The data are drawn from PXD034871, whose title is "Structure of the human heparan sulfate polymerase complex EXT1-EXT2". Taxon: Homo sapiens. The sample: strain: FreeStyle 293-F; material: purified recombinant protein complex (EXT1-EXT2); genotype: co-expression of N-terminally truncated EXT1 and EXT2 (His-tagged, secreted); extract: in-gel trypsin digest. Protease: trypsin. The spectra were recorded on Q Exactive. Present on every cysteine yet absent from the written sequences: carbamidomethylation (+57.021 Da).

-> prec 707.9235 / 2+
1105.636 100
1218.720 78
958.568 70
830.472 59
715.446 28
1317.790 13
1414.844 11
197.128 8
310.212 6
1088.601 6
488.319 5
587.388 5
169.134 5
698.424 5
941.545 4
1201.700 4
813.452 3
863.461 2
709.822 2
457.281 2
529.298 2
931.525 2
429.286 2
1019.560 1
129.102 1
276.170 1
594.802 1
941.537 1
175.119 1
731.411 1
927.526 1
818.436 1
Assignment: PVLFKDQVSILR [near certain, 99%]
Modified residues: none
Chemical formula: C66H111N17O17
Bonds covered: 9 of 11
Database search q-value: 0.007
Protein match: Exostosin-1 (EXT1, Q16394)
Species: Homo sapiens
Assigned peaks: 175.119 is y1, 488.319 is y4, 587.388 is y5, 715.446 is y6, 830.472 is y7, 958.568 is y8, 1105.636 is y9, 1218.720 is y10, 1317.790 is y11, 197.128 is b2, 310.212 is b3, 457.281 is b4, 927.526 is b8, 698.424 is y6-NH3, 813.452 is y7-NH3, 941.545 is y8-NH3, 1088.601 is y9-NH3, 1201.700 is y10-NH3, 169.134 is a2, 429.286 is a4, 1414.844 is prec, 276.170 is int. FK